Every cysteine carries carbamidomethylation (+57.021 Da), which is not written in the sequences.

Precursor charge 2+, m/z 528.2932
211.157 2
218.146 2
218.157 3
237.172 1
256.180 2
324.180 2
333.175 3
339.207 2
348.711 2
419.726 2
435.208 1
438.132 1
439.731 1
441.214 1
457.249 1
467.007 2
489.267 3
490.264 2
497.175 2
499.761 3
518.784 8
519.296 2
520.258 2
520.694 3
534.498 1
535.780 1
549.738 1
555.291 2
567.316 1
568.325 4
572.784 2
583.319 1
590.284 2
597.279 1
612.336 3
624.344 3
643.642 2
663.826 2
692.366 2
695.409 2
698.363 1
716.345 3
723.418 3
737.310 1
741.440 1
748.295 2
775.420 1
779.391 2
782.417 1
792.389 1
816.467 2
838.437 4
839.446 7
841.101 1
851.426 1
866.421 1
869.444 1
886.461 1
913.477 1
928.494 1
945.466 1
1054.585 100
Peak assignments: y(2) +AK at 218.146, y(3) +N(deam) at 333.175, y(5) +GV at 489.267, b(2) +RV at 256.180, b(5) +VPD at 567.316, b(6) +G at 624.344, b(7) +V at 723.418, b(8) +N(deam) at 838.437, b(8)^2 at 419.726, y(8)-H2O at 782.417, prec-H2O^2 at 519.296
Peptide candidates:
1) RVVPDGVN(deam)AK: 25%

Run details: This one is from Arabidopsis thaliana. Sample details: material: flower buds; treatment: pull-down with RFP-Trap; extract: formaldehyde cross-linked RFP-Trap immunoprecipitate. The proteins were cleaved with trypsin. The spectra were recorded on timsTOF Pro 2.